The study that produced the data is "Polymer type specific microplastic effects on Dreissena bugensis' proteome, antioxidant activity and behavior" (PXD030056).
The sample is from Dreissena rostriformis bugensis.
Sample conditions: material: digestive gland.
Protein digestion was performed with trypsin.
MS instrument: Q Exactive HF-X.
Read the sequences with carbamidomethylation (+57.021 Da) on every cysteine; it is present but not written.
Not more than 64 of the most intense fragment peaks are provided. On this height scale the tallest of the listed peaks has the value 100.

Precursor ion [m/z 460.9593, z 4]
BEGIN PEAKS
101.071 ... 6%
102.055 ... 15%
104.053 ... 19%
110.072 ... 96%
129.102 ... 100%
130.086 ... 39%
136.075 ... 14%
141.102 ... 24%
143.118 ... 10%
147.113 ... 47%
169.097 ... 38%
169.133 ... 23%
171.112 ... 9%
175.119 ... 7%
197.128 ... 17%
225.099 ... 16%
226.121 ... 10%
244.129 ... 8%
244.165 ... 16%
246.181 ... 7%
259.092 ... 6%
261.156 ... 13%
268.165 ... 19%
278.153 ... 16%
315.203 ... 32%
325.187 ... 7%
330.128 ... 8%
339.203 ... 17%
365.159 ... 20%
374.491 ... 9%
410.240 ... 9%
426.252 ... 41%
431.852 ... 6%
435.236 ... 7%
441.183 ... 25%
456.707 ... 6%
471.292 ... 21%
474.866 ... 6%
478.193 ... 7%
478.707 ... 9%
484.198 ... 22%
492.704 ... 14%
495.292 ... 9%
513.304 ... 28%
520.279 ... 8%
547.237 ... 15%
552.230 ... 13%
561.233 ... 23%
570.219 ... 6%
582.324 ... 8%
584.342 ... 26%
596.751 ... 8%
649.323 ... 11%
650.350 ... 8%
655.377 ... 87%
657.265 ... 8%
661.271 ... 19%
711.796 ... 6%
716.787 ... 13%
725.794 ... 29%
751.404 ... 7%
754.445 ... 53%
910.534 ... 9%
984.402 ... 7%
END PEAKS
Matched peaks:
imm(E): 102.055
imm(M): 104.053
imm(H): 110.072
y1-H2O: 129.102
y1-NH3: 130.086
y1: 147.113
b2: 225.099
y2: 278.153
internal-AEE: 330.128
b9+++: 374.491
b11+++: 441.183
b12+++: 484.198
b8++: 492.704
y4: 520.279
b9-H2O++: 552.230
b9++: 561.233
b5: 570.219
b10++: 596.751
y5: 649.323
b11++: 661.271
b12-H2O++: 716.787
b12++: 725.794
b8: 984.402
Putative peptide: HSSEEEREHAEELMK
Confidence in the match: 0.99
Elemental formula: C74H117N23O30S | Calculated mass: 1839.8057 Da | Precursor error: +1.3 ppm | Bond coverage: 9 of 14 | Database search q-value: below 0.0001 | Observed mass: 1839.808 Da